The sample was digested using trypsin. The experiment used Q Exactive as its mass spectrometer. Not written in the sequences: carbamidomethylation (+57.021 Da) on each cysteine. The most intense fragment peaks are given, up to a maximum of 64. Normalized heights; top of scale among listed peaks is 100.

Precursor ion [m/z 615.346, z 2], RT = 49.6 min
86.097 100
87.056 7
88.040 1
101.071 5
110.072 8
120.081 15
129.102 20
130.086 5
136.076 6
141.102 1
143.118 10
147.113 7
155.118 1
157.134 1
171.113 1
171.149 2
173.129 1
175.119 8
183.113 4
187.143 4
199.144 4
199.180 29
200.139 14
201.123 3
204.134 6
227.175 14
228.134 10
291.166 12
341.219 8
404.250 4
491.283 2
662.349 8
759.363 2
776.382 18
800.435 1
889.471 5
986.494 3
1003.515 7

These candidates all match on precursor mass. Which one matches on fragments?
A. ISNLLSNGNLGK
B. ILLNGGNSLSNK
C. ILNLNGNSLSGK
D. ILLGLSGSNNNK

Best fit: C

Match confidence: firm, 99%
Explained peaks:
86.10,imm L/I
87.06,imm N
129.10,y1-H2O
130.09,y1-NH3
147.11,y1
173.13,SL-CO internal
183.11,SL-H2O internal
199.18,a2
200.14,LN-CO internal
201.12,SL internal
204.13,y2
227.18,b2
228.13,LN internal
291.17,y3
341.22,b3
404.25,y4
491.28,y5
662.35,y7
759.36,y8-NH3
776.38,y8
889.47,y9
986.49,y10-NH3
1003.52,y10